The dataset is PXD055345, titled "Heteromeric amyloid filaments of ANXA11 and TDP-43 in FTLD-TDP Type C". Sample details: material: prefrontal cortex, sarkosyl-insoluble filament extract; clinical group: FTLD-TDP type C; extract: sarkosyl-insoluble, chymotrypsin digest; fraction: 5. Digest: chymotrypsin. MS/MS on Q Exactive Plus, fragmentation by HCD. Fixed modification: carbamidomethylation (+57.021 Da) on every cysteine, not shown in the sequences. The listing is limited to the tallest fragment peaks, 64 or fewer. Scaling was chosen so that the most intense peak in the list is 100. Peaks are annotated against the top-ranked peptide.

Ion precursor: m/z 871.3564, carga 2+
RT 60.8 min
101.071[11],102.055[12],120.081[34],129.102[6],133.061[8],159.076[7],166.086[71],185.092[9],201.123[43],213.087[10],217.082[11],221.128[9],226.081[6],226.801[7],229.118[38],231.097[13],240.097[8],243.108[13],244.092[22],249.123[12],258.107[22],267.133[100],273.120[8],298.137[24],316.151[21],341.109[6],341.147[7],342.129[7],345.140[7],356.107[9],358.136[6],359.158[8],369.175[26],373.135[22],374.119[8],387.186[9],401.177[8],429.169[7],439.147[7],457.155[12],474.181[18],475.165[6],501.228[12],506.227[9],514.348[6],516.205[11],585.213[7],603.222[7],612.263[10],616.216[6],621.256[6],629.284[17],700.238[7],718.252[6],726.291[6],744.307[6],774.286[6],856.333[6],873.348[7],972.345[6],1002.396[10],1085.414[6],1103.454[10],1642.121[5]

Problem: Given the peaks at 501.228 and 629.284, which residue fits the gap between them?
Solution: The distance between the peaks is 128.056, which fits the residue mass of glutamine (Q), 128.059.

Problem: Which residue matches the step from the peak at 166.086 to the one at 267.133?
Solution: That is a gap of 101.047, so it matches threonine (T) (residue mass 101.048).

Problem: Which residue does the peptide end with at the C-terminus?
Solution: It is phenylalanine (F).

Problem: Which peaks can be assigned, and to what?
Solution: 166.086 (y1 +F), 267.133 (y2 +T), 229.118 (b2 +DL), 316.151 (b3 +S), 387.186 (b4 +A), 501.228 (b5 +N), 629.284 (b6 +Q), 744.307 (b7 +D), 873.348 (b8 +E), 1002.396 (b9 +E), 1103.454 (b10 +T), 249.123 (y2-H2O), 506.227 (y4-H2O), 621.256 (y5-H2O), 298.137 (b3-H2O), 369.175 (b4-H2O), 612.263 (b6-NH3), 726.291 (b7-H2O), 856.333 (b8-NH3), 201.123 (a2), 159.076 (internal-SA), 213.087 (internal-ET-H2O), 217.082 (internal-TD), 231.097 (internal-ET), 240.097 (internal-QE-H2O), 243.108 (internal-NQ), 244.092 (internal-QD), 258.107 (internal-QE), 273.120 (internal-SAN), 341.147 (internal-QET-H2O), 345.140 (internal-TDQ), 356.107 (internal-DEE-H2O), 358.136 (internal-NQD), 359.158 (internal-QET), 373.135 (internal-QDE), 374.119 (internal-DEE), 401.177 (internal-SANQ), 429.169 (internal-ANQD), 474.181 (internal-ETDQ), 475.165 (internal-DEET), 101.071 (immonium Q), 102.055 (immonium E), 120.081 (immonium F)

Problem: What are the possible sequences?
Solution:
1. DLSANQDEETDQETF, high, 99%